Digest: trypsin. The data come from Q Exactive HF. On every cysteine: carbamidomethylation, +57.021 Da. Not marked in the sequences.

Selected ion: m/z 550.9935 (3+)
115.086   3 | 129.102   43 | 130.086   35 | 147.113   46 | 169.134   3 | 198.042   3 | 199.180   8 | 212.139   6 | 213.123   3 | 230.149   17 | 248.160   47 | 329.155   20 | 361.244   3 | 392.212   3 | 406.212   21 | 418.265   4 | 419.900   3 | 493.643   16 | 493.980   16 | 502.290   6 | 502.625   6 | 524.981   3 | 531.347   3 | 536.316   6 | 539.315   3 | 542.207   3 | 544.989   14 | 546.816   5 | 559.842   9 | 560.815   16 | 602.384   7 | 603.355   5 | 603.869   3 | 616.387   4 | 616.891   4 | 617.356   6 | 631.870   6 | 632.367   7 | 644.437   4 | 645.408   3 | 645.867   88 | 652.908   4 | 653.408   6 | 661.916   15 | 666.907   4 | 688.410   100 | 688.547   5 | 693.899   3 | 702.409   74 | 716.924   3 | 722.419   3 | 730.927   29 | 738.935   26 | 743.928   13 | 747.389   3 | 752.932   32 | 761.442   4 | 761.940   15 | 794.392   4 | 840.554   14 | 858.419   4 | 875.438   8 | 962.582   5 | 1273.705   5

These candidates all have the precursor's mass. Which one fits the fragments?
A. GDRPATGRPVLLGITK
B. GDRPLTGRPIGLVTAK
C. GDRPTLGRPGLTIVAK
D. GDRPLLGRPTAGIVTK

A

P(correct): 0.99
Annotation: y1-H2O = 129.102, y1-NH3 = 130.086, y1 = 147.113, y2-H2O = 230.149, y2 = 248.160, b3 = 329.155, y3 = 361.244, b8^2 = 406.212, y4 = 418.265, y14^3 = 493.643, y14^3 iso1 = 493.980, y5 = 531.347, parent-H2O^3 = 544.989, b11^2 = 560.815, b12^2 = 617.356, y6 = 644.437, b13^2 = 645.867, y13-H2O^2 = 652.908, y13-H2O^2 iso1 = 653.408, y13^2 = 661.916, b14-NH3^2 = 693.899, b14^2 = 702.409, b15-H2O^2 = 743.928, b15^2 = 752.932, b8-NH3 = 794.392, y8 = 840.554, b13-NH3 = 1273.705